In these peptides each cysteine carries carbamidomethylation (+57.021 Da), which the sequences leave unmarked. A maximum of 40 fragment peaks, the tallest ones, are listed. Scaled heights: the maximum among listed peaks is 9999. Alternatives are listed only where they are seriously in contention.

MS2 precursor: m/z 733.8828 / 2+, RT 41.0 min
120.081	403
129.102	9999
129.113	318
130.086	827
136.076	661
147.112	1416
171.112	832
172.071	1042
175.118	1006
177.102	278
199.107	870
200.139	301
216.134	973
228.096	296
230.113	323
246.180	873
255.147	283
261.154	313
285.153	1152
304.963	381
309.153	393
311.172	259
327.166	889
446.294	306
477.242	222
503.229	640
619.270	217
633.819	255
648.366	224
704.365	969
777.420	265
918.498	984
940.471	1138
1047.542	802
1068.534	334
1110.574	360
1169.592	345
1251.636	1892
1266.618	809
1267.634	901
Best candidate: SKGFETINITSNR
Conf.: 99%
PTMs: none | Molecular formula: C62H103N19O22 | Calculated monoisotopic mass: 1465.7525 Da | Bonds covered: 6 of 12 | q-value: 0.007 | From protein: Ubiquitin carboxyl-terminal hydrolase 26 (Usp26, Q99MX1) | Residues whose order the peaks leave open: S1-K2, G3-F4, T6-I7, N8-I9, T10-N12
Explained peaks:
- imm. F, 120.08
- imm. R, 129.11
- y1, 175.12
- b2-NH3, 199.11
- b2, 216.13
- b3-H2O, 255.15
- y4, 477.24
- y6, 704.37
- y8, 918.50
- y9, 1047.54
- y11, 1251.64

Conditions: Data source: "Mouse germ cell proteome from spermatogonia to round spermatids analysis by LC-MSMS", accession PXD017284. The origin of the sample is Mus musculus. Sample conditions: material: male germ cells; fraction: fraction 4. Proteins were proteolysed with trypsin. Data were collected with HCD fragmentation on Q Exactive HF.